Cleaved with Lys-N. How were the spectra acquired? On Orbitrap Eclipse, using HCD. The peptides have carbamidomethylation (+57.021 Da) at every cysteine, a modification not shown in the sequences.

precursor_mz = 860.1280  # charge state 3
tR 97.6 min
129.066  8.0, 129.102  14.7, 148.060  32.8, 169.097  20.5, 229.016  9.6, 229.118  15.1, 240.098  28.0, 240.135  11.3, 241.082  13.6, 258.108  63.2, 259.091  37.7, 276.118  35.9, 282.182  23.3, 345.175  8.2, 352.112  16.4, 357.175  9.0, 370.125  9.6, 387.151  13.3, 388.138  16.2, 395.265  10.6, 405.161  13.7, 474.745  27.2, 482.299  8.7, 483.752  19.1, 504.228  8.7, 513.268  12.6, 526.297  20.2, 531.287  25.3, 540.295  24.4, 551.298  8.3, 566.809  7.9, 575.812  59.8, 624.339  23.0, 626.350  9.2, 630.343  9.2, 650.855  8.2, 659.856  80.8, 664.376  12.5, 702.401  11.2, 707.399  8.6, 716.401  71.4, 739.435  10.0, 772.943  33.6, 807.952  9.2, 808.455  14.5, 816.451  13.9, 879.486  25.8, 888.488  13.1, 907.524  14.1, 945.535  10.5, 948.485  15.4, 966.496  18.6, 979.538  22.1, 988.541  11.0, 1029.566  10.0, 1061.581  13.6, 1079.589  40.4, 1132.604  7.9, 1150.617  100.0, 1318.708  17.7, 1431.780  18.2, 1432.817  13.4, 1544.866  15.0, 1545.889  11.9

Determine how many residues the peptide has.
25 amino acid residues.

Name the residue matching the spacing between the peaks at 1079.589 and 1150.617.
The two peaks differ by 71.028; this matches alanine (A), residue mass 71.037.

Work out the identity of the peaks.
148.060 y1 | 276.118 y2 | 405.161 y3 | 504.228 y4 | 551.298 b5 | 664.376 b6 | 966.496 b9 | 483.752 b9^2 | 1079.589 b10 | 540.295 b10^2 | 1150.617 b11 | 575.812 b11^2 | 624.339 b12^2 | 1318.708 b13 | 659.856 b13^2 | 1431.780 b14 | 716.401 b14^2 | 1544.866 b15 | 772.943 b15^2 | 816.451 b16^2 | 888.488 b18^2 | 988.541 b20^2 | 258.108 y2-18 | 259.091 y2-17 | 387.151 y3-18 | 388.138 y3-17 | 282.182 b3-17 | 948.485 b9-18 | 474.745 b9-18^2 | 1061.581 b10-18 | 531.287 b10-18^2 | 1132.604 b11-18 | 566.809 b11-18^2 | 650.855 b13-18^2 | 707.399 b14-18^2 | 807.952 b16-17^2 | 879.486 b18-18^2 | 979.538 b20-18^2 | 1029.566 b21-17^2 | 169.097 int AP | 229.118 int VE | 240.135 int APA | 345.175 int ISSG | 357.175 int VEQ | 395.265 int PALI | 482.299 int PALIS | 808.455 b16-17^2 M+1

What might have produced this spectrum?
KAVDHINSTIAPALISSGLSVVEQE
Certainty: confident

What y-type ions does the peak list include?
y1, y2, y3 and y4.

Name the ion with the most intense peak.
m/z 1150.617 is labelled b11, which refers to the first 11 residues (KAVDHINSTIA), charge 1+.